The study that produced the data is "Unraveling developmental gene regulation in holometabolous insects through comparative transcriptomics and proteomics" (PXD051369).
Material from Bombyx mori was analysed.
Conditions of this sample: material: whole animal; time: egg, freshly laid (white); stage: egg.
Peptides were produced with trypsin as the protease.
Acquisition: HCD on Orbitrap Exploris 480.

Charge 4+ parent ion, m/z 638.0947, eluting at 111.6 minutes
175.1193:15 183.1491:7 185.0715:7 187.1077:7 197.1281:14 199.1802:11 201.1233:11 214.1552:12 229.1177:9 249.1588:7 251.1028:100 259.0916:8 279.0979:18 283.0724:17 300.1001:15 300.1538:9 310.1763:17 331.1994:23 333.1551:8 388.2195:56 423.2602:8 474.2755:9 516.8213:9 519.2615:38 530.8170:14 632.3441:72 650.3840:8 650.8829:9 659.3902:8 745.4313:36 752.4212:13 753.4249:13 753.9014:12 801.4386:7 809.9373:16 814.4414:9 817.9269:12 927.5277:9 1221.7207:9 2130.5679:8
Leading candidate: KPVALLMHGLLGSADDWLLMGPSK
Posterior probability: 0.90
Molecular formula: C116H189N29O31S2; Precursor error: -1.9 ppm; Cleavages seen: 10 of 23; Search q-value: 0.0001; From protein: Egg-specific protein (693022, Q17219); Organism: Bombyx mori
Peaks accounted for: int(PV) 197.1281, y3 331.1994, y4 388.2195, b9++ 474.2755, y5 519.2615, b10++ 530.8170, y6 632.3441, b13-H2O++ 650.3840, b13-NH3++ 650.8829, b13++ 659.3902, y7 745.4313, b15++ 752.4212, b16++ 809.9373